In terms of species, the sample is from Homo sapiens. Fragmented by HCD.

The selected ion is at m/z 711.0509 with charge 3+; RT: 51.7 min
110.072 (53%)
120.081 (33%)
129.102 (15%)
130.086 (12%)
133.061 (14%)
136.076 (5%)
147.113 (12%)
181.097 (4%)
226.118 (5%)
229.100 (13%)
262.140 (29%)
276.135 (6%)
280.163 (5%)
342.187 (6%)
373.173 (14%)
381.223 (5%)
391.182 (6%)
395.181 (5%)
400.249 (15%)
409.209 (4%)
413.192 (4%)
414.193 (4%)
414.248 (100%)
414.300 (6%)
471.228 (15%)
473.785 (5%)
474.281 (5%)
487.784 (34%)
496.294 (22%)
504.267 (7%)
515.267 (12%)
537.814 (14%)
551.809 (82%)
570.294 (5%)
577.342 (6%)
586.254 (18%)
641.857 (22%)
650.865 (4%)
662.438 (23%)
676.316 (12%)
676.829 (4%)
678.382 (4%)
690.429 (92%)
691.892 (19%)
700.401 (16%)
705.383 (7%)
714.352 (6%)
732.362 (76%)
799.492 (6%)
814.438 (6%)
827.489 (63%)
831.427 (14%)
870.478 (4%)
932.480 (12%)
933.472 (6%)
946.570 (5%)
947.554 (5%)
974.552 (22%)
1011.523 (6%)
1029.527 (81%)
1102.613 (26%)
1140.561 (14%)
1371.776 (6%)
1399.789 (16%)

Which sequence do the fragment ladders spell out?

With a charge of 3+, the precursor at m/z 711.0509 amounts to 2130.131 Da as a neutral molecule.

y series, C-terminal residue first, counted from water plus a proton (19.018):
y1 147.113: +128.095 = K
y2 262.140: +115.027 = D
y3 391.182: +129.042 = E
y4 504.267: +113.085 = L/I
y6 732.362: +228.095 = a gap that may be D + L/I, or E + V, or M + P, or N + N (this step gives no order)
y7 831.427: +99.065 = V
y8 932.480: +101.053 = T
y9 1029.527: +97.047 = P
The gap from the last y ion to the whole peptide (MH+) is 1101.61, which corresponds to an unresolved gap

With a proton (1.007) as the starting point, the b ladder from the N-terminus reads:
b? 381.223: +380.216 = an unresolved gap
b? 577.342: +196.119 = a gap that may be P + V (this step gives no order)
b? 690.429: +113.087 = L/I
b? 827.489: +137.060 = H
b? 974.552: +147.063 = F
b? 1102.613: +128.061 = Q
b? 1399.789: +297.176 = an unresolved gap

What the steps support is (380.216 Da)(196.119 Da)LHFQPTV(228.095 Da)LEDK; they leave the rest open. Read L as L or I.

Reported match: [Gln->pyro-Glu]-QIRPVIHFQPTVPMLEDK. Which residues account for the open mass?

380.216 = [Gln->pyro-Glu]-QIR (calculated 380.217)
196.119 = PV (calculated 196.121)
228.095 = PM (calculated 228.093)
Total: 2130.130 Da calculated, 2130.131 Da from the precursor.

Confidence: confident, 99%
Explained peaks: b7(2+) at 414.25, b6 at 690.43, b9(2+) at 551.81, y9 at 1029.53, y6 at 732.36, b7 at 827.49, immonium H at 110.07, b8(2+) at 487.78, immonium F at 120.08, y2 at 262.14, b9 at 1102.61, a6 at 662.44, b8 at 974.55, b11-18(2+) at 641.86, b12-17(2+) at 691.89, internal-PMLED at 586.25, b12(2+) at 700.40, b12 at 1399.79, y1-18 at 129.10, internal-PMLE at 471.23, y10-17 at 1140.56, y3-18 at 373.17, y7 at 831.43, internal-PM at 229.10, y9(2+) at 515.27, y1-17 at 130.09, y1 at 147.11, y8 at 932.48, y4 at 504.27, prec-17(3+) at 705.38, b5 at 577.34, internal-PML at 342.19, a7 at 799.49, b14(2+) at 814.44, y9-18 at 1011.52, internal-FQ at 276.14, y3 at 391.18, y6-18 at 714.35, y10-18(2+) at 570.29, b3 at 381.22, internal-QP at 226.12, b11(2+) at 650.87, internal-HFQ at 413.19